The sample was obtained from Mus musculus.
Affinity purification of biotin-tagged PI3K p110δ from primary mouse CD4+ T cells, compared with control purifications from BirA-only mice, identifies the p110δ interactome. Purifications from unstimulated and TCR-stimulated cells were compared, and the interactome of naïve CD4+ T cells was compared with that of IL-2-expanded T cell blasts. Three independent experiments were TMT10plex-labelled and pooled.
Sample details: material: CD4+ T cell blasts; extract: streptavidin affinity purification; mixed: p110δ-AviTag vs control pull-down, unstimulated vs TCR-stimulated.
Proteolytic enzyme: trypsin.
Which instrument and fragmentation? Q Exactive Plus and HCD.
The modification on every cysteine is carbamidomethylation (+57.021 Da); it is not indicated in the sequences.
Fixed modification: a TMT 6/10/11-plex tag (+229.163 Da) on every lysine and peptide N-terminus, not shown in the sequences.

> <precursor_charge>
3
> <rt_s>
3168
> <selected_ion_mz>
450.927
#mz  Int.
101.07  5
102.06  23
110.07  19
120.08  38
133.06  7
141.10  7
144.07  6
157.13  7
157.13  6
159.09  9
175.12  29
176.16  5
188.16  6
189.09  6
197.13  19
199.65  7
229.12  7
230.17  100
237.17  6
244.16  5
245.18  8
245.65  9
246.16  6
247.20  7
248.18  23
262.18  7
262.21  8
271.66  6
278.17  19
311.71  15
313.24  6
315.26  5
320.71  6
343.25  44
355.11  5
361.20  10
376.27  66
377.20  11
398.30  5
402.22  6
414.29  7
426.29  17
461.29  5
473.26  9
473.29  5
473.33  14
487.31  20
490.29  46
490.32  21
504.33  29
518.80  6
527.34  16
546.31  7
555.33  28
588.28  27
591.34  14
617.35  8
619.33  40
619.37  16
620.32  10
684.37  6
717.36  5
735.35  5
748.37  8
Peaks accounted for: y(1) +K 376.27 | y(2) +Q 504.33 | y(3) +D 619.37 | b(1) +L 343.25 | b(2) +M[Oxidation] 490.29 | b(3) +E 619.33 | y(2)-NH3 487.31 | y(2)-NH3++ 244.16 | b(2)-CH4SO 426.29 | b(3)-CH4SO 555.33 | a(1) 315.26 | a(3) 591.34 | Q immonium 101.07 | E immonium 102.06 | intact tag 230.17
Proposed peptide: LM[Oxidation]EIDQK
Estimated confidence: 0.85
Modified residues: oxidation on M2; Matched intensity: 48%; Bond coverage: 6 of 6; Stretches of unproven order: none